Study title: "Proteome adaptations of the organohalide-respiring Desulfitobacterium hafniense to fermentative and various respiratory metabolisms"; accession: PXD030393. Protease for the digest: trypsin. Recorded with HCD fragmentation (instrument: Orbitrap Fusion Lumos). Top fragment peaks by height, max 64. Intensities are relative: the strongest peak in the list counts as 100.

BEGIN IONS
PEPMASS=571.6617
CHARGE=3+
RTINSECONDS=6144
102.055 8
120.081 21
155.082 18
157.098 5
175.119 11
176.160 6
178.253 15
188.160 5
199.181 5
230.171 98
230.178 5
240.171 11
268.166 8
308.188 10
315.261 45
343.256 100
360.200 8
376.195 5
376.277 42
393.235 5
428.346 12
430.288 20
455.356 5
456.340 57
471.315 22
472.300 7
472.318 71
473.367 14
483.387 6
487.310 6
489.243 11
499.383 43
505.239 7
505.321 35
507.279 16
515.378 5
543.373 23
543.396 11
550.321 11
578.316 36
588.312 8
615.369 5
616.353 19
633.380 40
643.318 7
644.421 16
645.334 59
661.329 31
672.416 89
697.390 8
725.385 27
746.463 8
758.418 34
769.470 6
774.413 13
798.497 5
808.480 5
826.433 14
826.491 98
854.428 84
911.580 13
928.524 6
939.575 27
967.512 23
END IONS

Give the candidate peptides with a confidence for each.
(+229.16)-YNAFELIQEK(+229.16)
Confidence: very strong
Next best: n/a

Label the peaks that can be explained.
102.055 -> imm. E, 120.081 -> imm. F, 230.171 -> tag ion, 308.188 -> y3-H2O 2+, 376.277 -> y1, 393.235 -> b1, 487.310 -> y2-H2O, 505.321 -> y2, 507.279 -> b2, 550.321 -> a3, 578.316 -> b3, 615.369 -> y3-H2O, 616.353 -> y3-NH3, 633.380 -> y3, 697.390 -> a4, 725.385 -> b4, 746.463 -> y4, 826.433 -> a5, 854.428 -> b5, 967.512 -> b6

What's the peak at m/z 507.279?
The signal at m/z 507.279 is annotated b2: the first 2 residues (YN), charge 1+.

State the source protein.
Small ribosomal subunit protein uS7 (rpsG, B8G1W2), residues 44 to 53.

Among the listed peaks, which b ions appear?
b1, b2, b3, b4, b5 and b6.